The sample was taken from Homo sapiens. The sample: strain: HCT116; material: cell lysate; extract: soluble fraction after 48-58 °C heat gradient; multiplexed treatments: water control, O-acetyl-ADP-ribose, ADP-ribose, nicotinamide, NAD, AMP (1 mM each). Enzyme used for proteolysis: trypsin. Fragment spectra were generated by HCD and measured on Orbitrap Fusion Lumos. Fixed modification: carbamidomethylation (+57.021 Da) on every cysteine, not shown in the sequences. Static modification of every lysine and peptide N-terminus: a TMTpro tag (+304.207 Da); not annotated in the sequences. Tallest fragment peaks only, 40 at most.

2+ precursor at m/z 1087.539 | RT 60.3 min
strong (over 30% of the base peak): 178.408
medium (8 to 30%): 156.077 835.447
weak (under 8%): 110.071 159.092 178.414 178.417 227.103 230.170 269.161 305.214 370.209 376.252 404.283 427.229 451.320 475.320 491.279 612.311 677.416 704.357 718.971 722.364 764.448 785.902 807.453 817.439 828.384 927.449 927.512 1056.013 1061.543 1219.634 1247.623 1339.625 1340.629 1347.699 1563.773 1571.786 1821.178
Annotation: y1 +H at 156.08 | y2 +L at 269.16 | y3 +T at 370.21 | y4 +G at 427.23 | y6 +NA at 612.31 | y8 +TD at 828.38 | y9 +V at 927.45 | y12 +PEW at 1339.63 | b1 +A at 376.25 | b2 +D at 491.28 | b5 +GSS at 722.36 | b6 +L at 835.45 | b8 +PE at 1061.54 | b9 +W at 1247.62 | b5-H2O at 704.36 | b6-H2O at 817.44 | a6 at 807.45 | a9 at 1219.63 | imm H at 110.07 | imm W at 159.09 | cleaved tag at 305.21 | y12 isotope at 1340.63
Best match: ADGSSLPEWVTDNAGTLH
P(correct): 99%
Could also be: n/a
Elemental formula: C88[13C]7H145N23[15N]2O33 | Calculated monoisotopic mass: 2173.0612 Da | Intensity explained: 38% | Bonds covered: 12 of 17 | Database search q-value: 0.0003 | Protein: Inactive tyrosine-protein kinase 7 (PTK7, Q13308) | Location: 539-556 | Organism: Homo sapiens | Specificity: one end was not made by the enzyme